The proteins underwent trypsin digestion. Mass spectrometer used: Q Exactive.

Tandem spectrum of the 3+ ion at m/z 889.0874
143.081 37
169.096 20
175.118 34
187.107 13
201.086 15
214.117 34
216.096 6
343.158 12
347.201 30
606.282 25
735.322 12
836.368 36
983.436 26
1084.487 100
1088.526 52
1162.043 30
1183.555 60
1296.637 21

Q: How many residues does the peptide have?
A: It contains 25 residues.

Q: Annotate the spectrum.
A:
ion	m/z
y(1)	175.118
y(3)	347.201
y(6)	606.282
y(7)	735.322
y(8)	836.368
y(9)	983.436
y(10)	1084.487
y(11)	1183.555
y(12)	1296.637
y(20) 2+	1088.526
y(21) 2+	1162.043
b(2)	143.081
b(3)	214.117
b(4)	343.158
internal AE	201.086

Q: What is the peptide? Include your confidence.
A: {"AAAEM(ox)GEQLDVTHLVTFTQ(deam)SGDTAR": "firm"}

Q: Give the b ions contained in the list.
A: b2, b3 and b4.

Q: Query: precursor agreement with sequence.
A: Compared with the calculated m/z (889.0852), the error amounts to +2.5 ppm.

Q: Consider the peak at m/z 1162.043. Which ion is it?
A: m/z 1162.043 is identified as y(21) 2+, representing the last 21 residues (MGEQLDVTHLVTFTQSGDTAR), charge 2+.